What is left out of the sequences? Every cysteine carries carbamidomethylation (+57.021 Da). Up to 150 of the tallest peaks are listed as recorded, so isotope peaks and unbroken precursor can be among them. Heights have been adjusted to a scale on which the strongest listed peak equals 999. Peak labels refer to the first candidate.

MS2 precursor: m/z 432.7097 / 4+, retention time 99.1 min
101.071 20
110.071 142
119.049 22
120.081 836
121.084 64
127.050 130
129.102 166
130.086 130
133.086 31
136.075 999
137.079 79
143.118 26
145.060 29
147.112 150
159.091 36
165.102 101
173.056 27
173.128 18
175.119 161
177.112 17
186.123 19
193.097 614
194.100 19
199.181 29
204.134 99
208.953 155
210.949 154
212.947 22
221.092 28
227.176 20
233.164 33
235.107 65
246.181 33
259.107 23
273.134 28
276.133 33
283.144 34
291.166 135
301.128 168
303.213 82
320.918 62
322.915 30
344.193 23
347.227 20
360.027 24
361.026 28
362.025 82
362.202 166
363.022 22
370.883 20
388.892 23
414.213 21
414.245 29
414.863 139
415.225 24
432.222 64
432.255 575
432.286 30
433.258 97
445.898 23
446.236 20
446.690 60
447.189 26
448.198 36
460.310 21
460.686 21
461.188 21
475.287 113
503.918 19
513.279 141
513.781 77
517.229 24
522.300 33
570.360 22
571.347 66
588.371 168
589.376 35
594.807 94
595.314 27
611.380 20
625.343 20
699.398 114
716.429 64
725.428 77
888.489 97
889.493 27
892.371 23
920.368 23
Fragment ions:
| m/z | ion |
|---|---|
| 110.071 | H immonium |
| 120.081 | F immonium |
| 121.084 | F immonium isotope |
| 127.050 | internal SG-H2O |
| 129.102 | y1-H2O |
| 130.086 | y1-NH3 |
| 136.075 | Y immonium |
| 137.079 | Y immonium isotope |
| 145.060 | internal SG |
| 147.112 | y1 |
| 173.056 | internal GD |
| 186.123 | y2-H2O |
| 193.097 | a2 |
| 194.100 | a2 isotope |
| 199.181 | internal LL-CO |
| 204.134 | y2 |
| 221.092 | b2 |
| 227.176 | internal LL |
| 273.134 | internal YH-CO |
| 291.166 | y3 |
| 301.128 | internal YH |
| 344.193 | y4-H2O |
| 362.202 | y4 |
| 414.213 | internal YHL |
| 445.898 | y11(3+) |
| 446.236 | y11(3+) isotope |
| 448.198 | internal FYH |
| 475.287 | y5 |
| 513.279 | y9(2+) |
| 513.781 | y9(2+) isotope |
| 570.360 | y6-H2O |
| 571.347 | y6-NH3 |
| 588.371 | y6 |
| 589.376 | y6 isotope |
| 594.807 | y10(2+) |
| 595.314 | y10(2+) isotope |
| 725.428 | y7 |
| 888.489 | y8 |
| 889.493 | y8 isotope |
Interpretation: GYGDFYHYHLLASGK
Estimated probability: 99%
Alternative assignments: nothing close
Theoretical neutral mass: 1726.8104 Da
Precursor mass error: -0.4 ppm
Intensity explained: 65%
Bonds covered: 12 of 14
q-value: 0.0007
Precursor neutral mass: 1726.810 Da

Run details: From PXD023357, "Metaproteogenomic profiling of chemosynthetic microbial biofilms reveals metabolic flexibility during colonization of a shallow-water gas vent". Conditions of this sample: organism: microbial mat metagenome (Epsilon- and Gammaproteobacteria); material: filamentous microbial biofilm; setting: shallow-water marine gas vent, about 3 m depth; extract: total protein, Laemmli buffer and urea, in-gel trypsin digest; method: label-free nanoLC-MS/MS, C18, Q Exactive HF, data-dependent acquisition. Digestion enzyme: trypsin.